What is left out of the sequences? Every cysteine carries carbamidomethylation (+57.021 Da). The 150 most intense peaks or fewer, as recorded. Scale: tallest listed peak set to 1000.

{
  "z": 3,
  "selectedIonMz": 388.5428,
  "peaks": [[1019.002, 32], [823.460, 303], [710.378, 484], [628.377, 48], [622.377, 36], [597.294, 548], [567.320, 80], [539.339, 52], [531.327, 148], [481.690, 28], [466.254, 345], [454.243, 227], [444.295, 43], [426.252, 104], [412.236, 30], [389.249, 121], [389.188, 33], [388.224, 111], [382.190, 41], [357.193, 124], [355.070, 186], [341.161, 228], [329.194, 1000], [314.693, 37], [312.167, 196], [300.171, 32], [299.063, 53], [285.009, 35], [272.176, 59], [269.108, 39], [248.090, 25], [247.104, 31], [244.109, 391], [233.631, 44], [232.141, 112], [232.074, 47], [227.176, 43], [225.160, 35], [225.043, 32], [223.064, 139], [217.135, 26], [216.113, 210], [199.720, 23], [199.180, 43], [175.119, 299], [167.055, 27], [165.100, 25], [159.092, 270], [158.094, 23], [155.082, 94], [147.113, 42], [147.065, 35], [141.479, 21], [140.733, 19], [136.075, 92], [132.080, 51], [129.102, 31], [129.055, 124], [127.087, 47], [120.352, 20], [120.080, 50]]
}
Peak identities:
175.12  y1 +R
232.14  y2 +G
329.19  y3 +P
165.10  y3 2+
466.25  y4 +H
233.63  y4 2+
597.29  y5 +M
710.38  y6 +L
823.46  y7 +L
412.24  y7 2+
155.08  b2 +PG
341.16  b3 +W
454.24  b4 +L
158.09  y1-NH3
312.17  y3-NH3
127.09  a2
426.25  a4
199.18  internal LL-CO
216.11  internal GW-CO
227.18  internal LL
244.11  internal GW
269.11  internal MH
272.18  internal WL-CO
300.17  internal WL
357.19  internal GWL
382.19  internal LMH
159.09  W immonium
Possible peptides:
1. PGWLLMHPGR 99%
PTMs: none; Molecular formula: C54H82N16O11S; Calculated mass: 1162.6070 Da; Precursor error: -0.3 ppm; Backbone bonds with an ion: 8 of 9; Organism: Trichoplusia ni; Residues the ladder does not order: P1-G2

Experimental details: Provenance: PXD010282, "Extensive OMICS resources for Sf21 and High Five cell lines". The study covers Spodoptera frugiperda and Trichoplusia ni. The protease here was trypsin. Fragments with a clear isotope pattern were recalculated as singly charged ions.